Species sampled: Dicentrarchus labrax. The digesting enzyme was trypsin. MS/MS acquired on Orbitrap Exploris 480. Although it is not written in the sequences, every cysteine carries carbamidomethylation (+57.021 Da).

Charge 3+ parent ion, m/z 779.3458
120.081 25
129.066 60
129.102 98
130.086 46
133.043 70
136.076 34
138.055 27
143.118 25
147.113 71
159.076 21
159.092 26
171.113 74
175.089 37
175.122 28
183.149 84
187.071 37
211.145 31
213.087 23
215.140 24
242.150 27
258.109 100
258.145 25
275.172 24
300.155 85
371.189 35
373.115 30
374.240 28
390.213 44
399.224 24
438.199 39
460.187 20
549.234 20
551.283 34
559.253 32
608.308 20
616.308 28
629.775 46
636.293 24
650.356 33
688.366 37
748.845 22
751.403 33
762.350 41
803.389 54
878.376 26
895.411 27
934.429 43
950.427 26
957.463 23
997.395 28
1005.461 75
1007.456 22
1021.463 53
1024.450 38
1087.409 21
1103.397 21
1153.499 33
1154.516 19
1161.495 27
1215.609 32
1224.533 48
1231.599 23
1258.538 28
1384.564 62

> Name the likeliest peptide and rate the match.
VAEVCPDCSSPIAM[+15.9949]DNAEVQK
Reliability: 99%
Could also be: none

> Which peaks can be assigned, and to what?
147.113 y1 | 275.172 y2 | 374.240 y3 | 688.366 y6 | 803.389 y7 | 950.427 y8 | 1021.463 y9 | 1231.599 y11 | 616.308 y11^2+ | 171.113 b2 | 300.155 b3 | 399.224 b4 | 559.253 b5 | 129.102 y1-H2O | 130.086 y1-NH3 | 258.145 y2-NH3 | 957.463 y9-CH4SO | 1087.409 b10-H2O | 143.118 a2 | 373.115 internal-CPD | 460.187 internal-AEVC | 133.043 imm C(cam)

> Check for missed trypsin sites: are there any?
None present.

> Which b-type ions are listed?
b2, b3, b4 and b5.

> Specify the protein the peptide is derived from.
Cystatin fetuin-B-type domain-containing protein (A0A8P4G3X5), residues 145 to 165.